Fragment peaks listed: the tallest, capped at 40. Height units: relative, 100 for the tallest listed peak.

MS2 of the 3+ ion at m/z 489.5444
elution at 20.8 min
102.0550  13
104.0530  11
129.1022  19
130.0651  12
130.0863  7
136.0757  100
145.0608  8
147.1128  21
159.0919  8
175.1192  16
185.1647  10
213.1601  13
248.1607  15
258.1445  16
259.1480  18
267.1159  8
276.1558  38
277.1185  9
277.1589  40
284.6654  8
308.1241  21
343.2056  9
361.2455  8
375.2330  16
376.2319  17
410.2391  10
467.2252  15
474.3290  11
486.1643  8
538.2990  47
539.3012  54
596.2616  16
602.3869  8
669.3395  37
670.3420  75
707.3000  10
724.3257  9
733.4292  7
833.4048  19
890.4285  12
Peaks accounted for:
| m/z | ion |
|---|---|
| 147.1128 | y1 |
| 129.1022 | y1-H2O |
| 102.0550 | immonium E |
| 159.0919 | immonium W |
| 130.0863 | y1-NH3 |
Likeliest peptide: SNEEDHWTSFSK, probability 60%

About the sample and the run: The study's record names Cellulophaga lytica and Pseudosulfitobacter pseudonitzschiae. Conditions of this sample: material: cells from agar colonies; medium: RMAR agar (1.2% agar). The digesting enzyme was trypsin. Mass spectrometer: Orbitrap Exploris 480. Fragmentation method: HCD.